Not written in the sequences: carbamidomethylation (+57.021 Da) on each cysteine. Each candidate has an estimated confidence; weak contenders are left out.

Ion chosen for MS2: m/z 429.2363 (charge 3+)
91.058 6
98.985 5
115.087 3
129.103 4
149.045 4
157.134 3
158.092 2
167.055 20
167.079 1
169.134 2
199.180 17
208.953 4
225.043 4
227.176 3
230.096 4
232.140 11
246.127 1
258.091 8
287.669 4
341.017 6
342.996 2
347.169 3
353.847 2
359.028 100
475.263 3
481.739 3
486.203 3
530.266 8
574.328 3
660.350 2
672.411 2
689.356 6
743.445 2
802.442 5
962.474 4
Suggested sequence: IIPCLDVKDGR
Probability: 99%
Mods: only the fixed ones | Chemical formula: C55H96N16O17S | Monoisotopic mass: 1284.6860 Da | Precursor mass error: +0.8 ppm | Source protein: Imidazole glycerol phosphate synthase subunit HisF (hisF, B8GW15) | Protein's organism: Caulobacter vibrioides | Measured neutral mass: 1284.687 Da
Peak labels: [(199.180, "a2"), (232.140, "y2"), (530.266, "y9(2+)"), (689.356, "y6"), (802.442, "y7"), (287.669, "y5(2+)"), (962.474, "y8"), (481.739, "y8(2+)"), (486.203, "internal PCLD"), (574.328, "y5"), (347.169, "y3"), (475.263, "y4"), (227.176, "b2"), (353.847, "y9(3+)"), (158.092, "y1-17")]

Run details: The sample was obtained from Caulobacter vibrioides. Sample details: strain: NA1000 derivative; material: cells; extract: anti-FLAG co-immunoprecipitation after formaldehyde crosslinking. Protein digestion was performed with trypsin. The peptide ions were fragmented by HCD; the mass spectrometer was Q Exactive Plus.